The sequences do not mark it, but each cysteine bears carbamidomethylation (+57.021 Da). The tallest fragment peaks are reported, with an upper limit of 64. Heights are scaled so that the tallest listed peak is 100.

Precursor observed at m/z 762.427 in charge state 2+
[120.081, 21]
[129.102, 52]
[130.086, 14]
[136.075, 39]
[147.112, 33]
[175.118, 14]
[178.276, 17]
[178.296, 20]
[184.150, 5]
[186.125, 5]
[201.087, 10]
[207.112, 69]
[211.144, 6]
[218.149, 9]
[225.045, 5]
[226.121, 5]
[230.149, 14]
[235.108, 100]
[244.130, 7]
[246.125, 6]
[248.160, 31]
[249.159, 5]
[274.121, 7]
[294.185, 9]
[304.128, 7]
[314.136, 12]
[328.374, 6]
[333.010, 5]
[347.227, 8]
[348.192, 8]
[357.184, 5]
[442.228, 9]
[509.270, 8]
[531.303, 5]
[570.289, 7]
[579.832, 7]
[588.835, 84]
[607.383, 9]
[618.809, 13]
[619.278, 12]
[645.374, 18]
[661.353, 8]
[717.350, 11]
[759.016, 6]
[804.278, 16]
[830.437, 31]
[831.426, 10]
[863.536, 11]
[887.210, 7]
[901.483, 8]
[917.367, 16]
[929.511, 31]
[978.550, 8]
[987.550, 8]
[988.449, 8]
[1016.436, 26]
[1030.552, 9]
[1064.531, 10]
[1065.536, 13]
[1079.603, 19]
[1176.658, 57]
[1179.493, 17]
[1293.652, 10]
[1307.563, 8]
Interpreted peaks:
147.112,y1
248.160,y2
347.227,y3
607.383,y5
863.536,y7
978.550,y8
1079.603,y9
1176.658,y10
588.835,y10^2+
645.374,y11^2+
235.108,b2
348.192,b3
1064.531,b9
129.102,y1-H2O
130.086,y1-NH3
230.149,y2-H2O
531.303,y9-H2O^2+
579.832,y10-H2O^2+
207.112,a2
211.144,LP internal
244.130,DK internal
314.136,PTD internal
442.228,PTDK internal
570.289,PTDKQ internal
717.350,PTDKQF internal
120.081,F immonium
136.075,Y immonium
1065.536,b9 13C
Proposed peptides:
1) AYLPTDKQFLVTK (0.99)
Intensity explained: 63% | Bonds covered: 10 of 12 | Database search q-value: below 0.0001 | Taxon: Mus musculus | Order not shown by the fragments: A1-Y2, K7-Q8

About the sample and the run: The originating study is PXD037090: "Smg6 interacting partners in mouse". The sample comes from Mus musculus. The study asks how the NMD endonuclease SMG6 acts in male germ cells and whether it links to the chromatoid body and the piRNA pathway. Testis lysates from adult mice were immunoprecipitated with anti-SMG6, anti-SMG7 or rabbit IgG control, and the bound proteins were identified by mass spectrometry. Recorded for this sample: material: chromatoid body from testis; genotype: control (Smg6 floxed, Ngn3-Cre negative); extract: DDX4 immunoprecipitation (chromatoid body isolation). Protease: trypsin. Recorded with HCD fragmentation (instrument: LTQ Orbitrap Elite).